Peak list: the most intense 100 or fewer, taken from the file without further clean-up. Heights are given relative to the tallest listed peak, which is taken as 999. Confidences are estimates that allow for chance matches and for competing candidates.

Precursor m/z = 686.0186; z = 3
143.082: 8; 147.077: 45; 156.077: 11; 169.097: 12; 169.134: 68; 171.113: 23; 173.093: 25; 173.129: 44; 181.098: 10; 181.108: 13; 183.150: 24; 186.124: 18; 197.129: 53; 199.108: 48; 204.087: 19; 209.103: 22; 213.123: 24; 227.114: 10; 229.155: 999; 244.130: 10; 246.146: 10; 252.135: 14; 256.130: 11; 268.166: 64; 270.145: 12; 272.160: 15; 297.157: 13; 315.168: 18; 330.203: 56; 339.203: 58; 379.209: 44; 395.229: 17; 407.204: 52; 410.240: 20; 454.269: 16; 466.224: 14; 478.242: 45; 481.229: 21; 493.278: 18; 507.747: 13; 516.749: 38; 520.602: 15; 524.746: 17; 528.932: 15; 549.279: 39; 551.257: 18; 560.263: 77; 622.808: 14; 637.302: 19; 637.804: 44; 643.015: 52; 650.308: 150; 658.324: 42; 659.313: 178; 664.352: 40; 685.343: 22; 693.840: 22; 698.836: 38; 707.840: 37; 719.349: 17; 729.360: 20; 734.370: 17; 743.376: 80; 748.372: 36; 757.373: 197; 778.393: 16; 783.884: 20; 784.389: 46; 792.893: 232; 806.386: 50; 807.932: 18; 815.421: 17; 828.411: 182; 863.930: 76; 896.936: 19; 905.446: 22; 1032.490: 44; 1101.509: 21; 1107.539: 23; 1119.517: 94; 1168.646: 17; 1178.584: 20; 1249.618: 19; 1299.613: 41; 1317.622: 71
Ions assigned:
mz,ion
143.082,AA internal
169.097,PA internal
169.134,PV-CO internal
171.113,a2+
173.093,AT internal
181.098,b2-H2O+
181.108,AH-CO internal
197.129,PV internal
199.108,b2+
209.103,AH internal
229.155,y2+
244.130,AAT internal
252.135,b3-H2O+
256.130,ASP internal
268.166,PVA internal
270.145,b3+
315.168,AAAT internal
330.203,y3+
339.203,PVAA internal
379.209,a4+
395.229,PTPV internal
407.204,b4+
410.240,PVAAA internal
454.269,y5-H2O+
478.242,b5+
481.229,b10++
507.747,b11-H2O++
516.749,b11++
549.279,b6+
551.257,b12-H2O++
560.263,b12++
650.308,b14-H2O++
659.313,b14++
698.836,b15-H2O++
707.840,b15++
719.349,b8-H2O+
748.372,b16-H2O++
757.373,b16++
783.884,b17-H2O++
792.893,b17++
806.386,b9-H2O+
828.411,b18++
863.930,b19++
905.446,b20-H2O++
1032.490,b11+
1101.509,b12-H2O+
1119.517,b12+
1299.613,b14-H2O+
1317.622,b14+
Suggested sequence: TPAHAATSSHASPTPVAAATPL
Certainty: very high
Modified residues: none | Molecular formula: C89H142N26O30 | Calculated mass: 2055.0385 Da | Error: -2.2 ppm | Share of listed intensity explained: 80% | Bond coverage: 15 of 21 | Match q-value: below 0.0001 | From protein: PDZ and LIM domain protein 5 (Pdlim5, Q8CI51) | Position in protein: 151-172 | Observed mass: 2055.034 Da | Stretches of unproven order: T1-P2, T7-H10, P13-T14, P21-L22

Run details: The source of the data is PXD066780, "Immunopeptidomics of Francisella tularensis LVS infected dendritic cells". Prep note: protease digestion skipped. Analysis was carried out on Q Exactive.